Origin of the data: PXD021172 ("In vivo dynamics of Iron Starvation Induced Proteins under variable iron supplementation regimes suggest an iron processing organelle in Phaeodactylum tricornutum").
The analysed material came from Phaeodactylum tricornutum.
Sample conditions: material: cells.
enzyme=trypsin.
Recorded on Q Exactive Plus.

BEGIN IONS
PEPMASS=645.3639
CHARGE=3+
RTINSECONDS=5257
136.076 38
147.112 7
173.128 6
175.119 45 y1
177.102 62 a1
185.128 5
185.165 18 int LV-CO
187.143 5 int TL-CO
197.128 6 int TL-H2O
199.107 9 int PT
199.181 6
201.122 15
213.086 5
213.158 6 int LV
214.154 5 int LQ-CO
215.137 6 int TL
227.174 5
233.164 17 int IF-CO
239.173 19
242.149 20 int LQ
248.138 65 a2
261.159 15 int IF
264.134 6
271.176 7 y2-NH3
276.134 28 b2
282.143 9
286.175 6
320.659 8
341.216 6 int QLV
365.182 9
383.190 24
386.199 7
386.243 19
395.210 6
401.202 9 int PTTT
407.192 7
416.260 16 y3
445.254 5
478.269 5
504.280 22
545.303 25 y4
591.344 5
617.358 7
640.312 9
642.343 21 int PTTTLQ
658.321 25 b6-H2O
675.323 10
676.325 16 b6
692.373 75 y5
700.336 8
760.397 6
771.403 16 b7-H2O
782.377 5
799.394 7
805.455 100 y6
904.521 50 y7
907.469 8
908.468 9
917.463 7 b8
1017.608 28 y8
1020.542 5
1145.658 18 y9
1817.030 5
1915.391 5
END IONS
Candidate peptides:
- [+57.0215]-FAPTTTLQLVIFEQLR (uncertain)